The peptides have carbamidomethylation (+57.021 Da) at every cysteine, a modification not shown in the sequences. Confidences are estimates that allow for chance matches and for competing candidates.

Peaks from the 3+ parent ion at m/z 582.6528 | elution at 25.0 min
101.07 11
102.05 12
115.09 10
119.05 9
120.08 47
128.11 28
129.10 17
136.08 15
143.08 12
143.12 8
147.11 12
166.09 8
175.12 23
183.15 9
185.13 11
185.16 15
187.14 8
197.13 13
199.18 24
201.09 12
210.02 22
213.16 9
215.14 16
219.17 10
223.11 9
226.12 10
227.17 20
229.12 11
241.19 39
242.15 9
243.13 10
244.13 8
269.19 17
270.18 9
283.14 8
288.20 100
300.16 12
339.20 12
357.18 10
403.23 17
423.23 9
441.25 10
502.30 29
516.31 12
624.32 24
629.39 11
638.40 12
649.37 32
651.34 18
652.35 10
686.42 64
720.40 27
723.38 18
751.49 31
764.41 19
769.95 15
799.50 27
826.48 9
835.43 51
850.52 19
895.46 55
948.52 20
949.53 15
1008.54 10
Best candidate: AATILAEQLDAFVDLR (prob. 0.99)
Molecular formula: C78H128N20O25
Theoretical neutral mass: 1744.9359 Da
Taxon: Vibrio cholerae
Neutral mass: 1744.937 Da
Order taken from the database: I4-Q8
Assigned peaks:
imm Q 101.07
imm E 102.05
a2 115.09
imm F 120.08
b2 143.08
y1 175.12
b3-H2O 226.12
b3 244.13
y2 288.20
internal LDA 300.16
b4-H2O 339.20
internal QLD 357.18
y3 403.23
y4 502.30
y5 649.37
y6 720.40
y7 835.43
y8 948.52
b10-H2O 1008.54

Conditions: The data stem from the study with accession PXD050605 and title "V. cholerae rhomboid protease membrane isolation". Sample source (organism): Vibrio cholerae O1 biovar El Tor str. N16961. Recorded for this sample: strain: N16961; material: membrane fraction; fraction: gel band 10. The digesting enzyme was trypsin. Instrument used: Orbitrap Fusion Lumos.